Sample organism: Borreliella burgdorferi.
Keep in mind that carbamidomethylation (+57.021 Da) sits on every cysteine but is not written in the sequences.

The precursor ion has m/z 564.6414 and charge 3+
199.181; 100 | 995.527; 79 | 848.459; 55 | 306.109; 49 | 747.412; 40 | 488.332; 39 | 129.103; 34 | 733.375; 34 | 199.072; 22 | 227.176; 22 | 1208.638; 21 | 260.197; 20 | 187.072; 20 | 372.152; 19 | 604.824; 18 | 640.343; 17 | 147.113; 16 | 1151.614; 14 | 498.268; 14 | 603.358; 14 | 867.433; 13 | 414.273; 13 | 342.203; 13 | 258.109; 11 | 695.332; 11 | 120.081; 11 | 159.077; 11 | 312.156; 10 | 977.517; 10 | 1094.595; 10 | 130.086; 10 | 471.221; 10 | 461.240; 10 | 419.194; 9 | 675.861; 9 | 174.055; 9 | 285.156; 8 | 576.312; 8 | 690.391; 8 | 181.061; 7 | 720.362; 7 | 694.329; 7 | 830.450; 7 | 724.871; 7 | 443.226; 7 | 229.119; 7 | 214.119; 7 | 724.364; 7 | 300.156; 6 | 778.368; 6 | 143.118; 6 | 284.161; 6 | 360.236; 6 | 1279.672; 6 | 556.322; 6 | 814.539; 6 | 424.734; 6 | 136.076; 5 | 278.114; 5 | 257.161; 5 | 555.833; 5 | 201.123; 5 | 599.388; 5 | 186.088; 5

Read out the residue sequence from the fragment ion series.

Converting the precursor at m/z 564.6414 (3+) to neutral mass gives 1690.902 Da.

y ladder from the C-terminus, baseline water + proton = 19.018:
y1 147.113: +128.095 = K
y? 488.332: +341.219 = unidentified residues
y? 603.358: +115.026 = tentatively D
y? 690.391: +87.033 = S
y? 747.412: +57.021 = G
y? 848.459: +101.047 = T
y? 995.527: +147.068 = F
y? 1094.595: +99.068 = V
y? 1151.614: +57.019 = G
y? 1208.638: +57.024 = G
y? 1279.672: +71.034 = A
From the last y ion to the intact peptide (MH+): 412.24 = unidentified residues

We read the b series from the N-terminus, starting from a proton (1.007):
b2 227.176: +226.169 = tentatively L/I + L/I
b3 342.203: +115.027 = D

Joining the ladders at b 342.203 and y 1279.672: 71.04 = A

That gives (226.169 Da)DAAGGVFTGS(115.026 Da)(341.219 Da)K; these steps do not settle the rest.

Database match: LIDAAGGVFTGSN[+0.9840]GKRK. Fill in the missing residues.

Gap 226.169 -> LI (226.168)
Gap 115.026 -> N[+0.9840] (115.027)
Gap 341.219 -> GKR (341.218)
Peptide mass: 1690.900 Da (calculated).

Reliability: very high, 99%
Marked peaks: {"y1": 147.113, "y4": 488.332, "y5": 603.358, "y6": 690.391, "y7": 747.412, "y8": 848.459, "y8++": 424.734, "y9": 995.527, "y9++": 498.268, "y10": 1094.595, "y11": 1151.614, "y11++": 576.312, "y12": 1208.638, "y12++": 604.824, "y13": 1279.672, "y13++": 640.343, "y14++": 675.861, "y15++": 733.375, "b2": 227.176, "b3": 342.203, "y1-H2O": 129.103, "y1-NH3": 130.086, "y8-H2O": 830.450, "y9-H2O": 977.517, "y15-H2O++": 724.364, "a2": 199.181, "int(TG)": 159.077, "int(AGG)": 186.088, "int(DA)": 187.072, "int(ID-CO)": 201.123, "int(GGV)": 214.119, "int(ID)": 229.119, "int(DAA)": 258.109, "int(AGGV)": 285.156, "int(IDA)": 300.156, "imm(F)": 120.081, "y15-H2O++ isotope": 724.871}